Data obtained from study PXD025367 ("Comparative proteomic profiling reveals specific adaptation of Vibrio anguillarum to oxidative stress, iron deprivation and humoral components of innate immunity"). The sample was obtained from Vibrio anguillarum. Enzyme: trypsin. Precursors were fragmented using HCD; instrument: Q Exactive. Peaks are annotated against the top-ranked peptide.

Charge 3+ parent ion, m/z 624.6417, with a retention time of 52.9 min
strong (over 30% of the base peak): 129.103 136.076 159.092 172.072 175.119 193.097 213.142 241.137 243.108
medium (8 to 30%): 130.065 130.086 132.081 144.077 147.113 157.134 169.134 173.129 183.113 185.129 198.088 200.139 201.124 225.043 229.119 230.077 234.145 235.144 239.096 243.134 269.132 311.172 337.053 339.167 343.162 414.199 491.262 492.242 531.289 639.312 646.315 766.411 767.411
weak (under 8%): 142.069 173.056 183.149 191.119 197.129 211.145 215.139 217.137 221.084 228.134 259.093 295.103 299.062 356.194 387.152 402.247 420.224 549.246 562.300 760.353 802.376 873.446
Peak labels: {"144.08": "a1", "172.07": "b1", "175.12": "y1", "243.11": "b2", "339.17": "b3-NH3", "356.19": "b3", "402.25": "y3", "531.29": "y4", "646.32": "y5", "760.35": "y6", "873.45": "y7"}
Possible identities:
- (+43.01)-QAIQEEVSALNDELNR [90%]
Chemical formula: C76H126N24O31; Precursor error: +0.6 ppm; Share of listed intensity explained: 17%